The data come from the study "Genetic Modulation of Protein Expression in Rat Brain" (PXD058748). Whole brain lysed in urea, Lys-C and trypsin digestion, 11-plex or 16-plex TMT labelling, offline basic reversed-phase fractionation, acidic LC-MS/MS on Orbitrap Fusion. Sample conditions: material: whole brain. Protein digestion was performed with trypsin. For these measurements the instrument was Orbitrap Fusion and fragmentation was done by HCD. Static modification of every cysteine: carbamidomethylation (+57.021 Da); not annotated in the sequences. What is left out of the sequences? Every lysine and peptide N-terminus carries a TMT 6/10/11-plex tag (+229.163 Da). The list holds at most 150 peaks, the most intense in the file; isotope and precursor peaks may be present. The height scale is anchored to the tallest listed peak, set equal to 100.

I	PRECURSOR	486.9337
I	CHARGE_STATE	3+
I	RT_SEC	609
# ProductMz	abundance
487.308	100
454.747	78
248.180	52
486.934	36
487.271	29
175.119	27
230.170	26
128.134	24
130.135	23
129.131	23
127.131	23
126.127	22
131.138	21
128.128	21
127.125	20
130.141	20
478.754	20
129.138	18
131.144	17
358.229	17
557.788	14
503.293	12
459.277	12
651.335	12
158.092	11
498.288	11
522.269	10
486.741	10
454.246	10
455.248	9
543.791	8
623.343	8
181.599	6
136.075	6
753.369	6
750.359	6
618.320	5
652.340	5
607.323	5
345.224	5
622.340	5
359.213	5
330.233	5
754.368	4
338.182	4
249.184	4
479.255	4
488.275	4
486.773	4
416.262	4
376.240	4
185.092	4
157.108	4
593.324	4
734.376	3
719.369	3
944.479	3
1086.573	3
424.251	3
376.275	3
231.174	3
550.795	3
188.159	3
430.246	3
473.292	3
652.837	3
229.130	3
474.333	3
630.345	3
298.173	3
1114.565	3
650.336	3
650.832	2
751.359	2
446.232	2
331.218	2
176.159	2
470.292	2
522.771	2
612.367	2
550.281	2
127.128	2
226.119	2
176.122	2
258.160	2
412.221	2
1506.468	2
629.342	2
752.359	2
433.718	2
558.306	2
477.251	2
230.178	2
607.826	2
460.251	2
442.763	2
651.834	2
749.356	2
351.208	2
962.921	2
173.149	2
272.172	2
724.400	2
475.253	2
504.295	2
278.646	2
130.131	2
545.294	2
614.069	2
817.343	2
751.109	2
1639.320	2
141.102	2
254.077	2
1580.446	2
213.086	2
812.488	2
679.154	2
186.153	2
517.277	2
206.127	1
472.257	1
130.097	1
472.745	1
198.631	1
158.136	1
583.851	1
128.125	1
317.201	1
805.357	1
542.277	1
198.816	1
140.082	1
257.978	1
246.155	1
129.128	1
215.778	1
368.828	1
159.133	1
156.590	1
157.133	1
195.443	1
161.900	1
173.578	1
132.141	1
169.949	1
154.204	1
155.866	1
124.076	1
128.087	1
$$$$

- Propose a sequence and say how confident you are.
  ERPQTDSAVAR (high)

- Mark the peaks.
  126.127: reporter ion | 127.125: reporter ion | 127.128: reporter ion | 127.131: reporter ion | 128.125: reporter ion | 128.128: reporter ion | 128.134: reporter ion | 129.128: reporter ion | 129.131: reporter ion | 129.138: reporter ion | 130.131: reporter ion | 130.135: reporter ion | 130.141: reporter ion | 131.138: reporter ion | 131.144: reporter ion | 132.141: reporter ion M+1 | 157.108: y1-H2O | 158.092: y1-NH3 | 175.119: y1 | 176.122: y1 M+1 | 229.130: y2-NH3 | 230.170: whole tag | 231.174: whole tag M+1 | 246.155: y2 | 258.160: b2++ | 298.173: b3-NH3++ | 331.218: a1 | 345.224: y3 | 359.213: b1 | 416.262: y4 | 472.745: y9++ | 478.754: b6++ | 479.255: b6++ M+1 | 486.934: precursor+++ | 487.271: precursor+++ M+1 | 498.288: b2-NH3 | 503.293: y5 | 504.295: y5 M+1 | 522.269: b7++ | 522.771: b7++ M+1 | 542.277: y10-NH3++ | 550.795: y10++ | 557.788: b8++ | 607.323: b9++ | 607.826: b9++ M+1 | 612.367: b3 | 618.320: y6 | 719.369: y7 | 944.479: y9 | 1086.573: a8 | 1114.565: b8

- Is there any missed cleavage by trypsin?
  No.

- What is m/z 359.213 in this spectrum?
  The peak at m/z 359.213 is b1: the first residue (E), charge 1+.

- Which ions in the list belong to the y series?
  y1, y2, y3, y4, y5, y6, y7, y9 and y10.

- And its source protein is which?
  R3H domain and coiled-coil containing 1 (R3hcc1, F1LZB0), residues 557 to 567 (not unique: other genes encoding it, 1).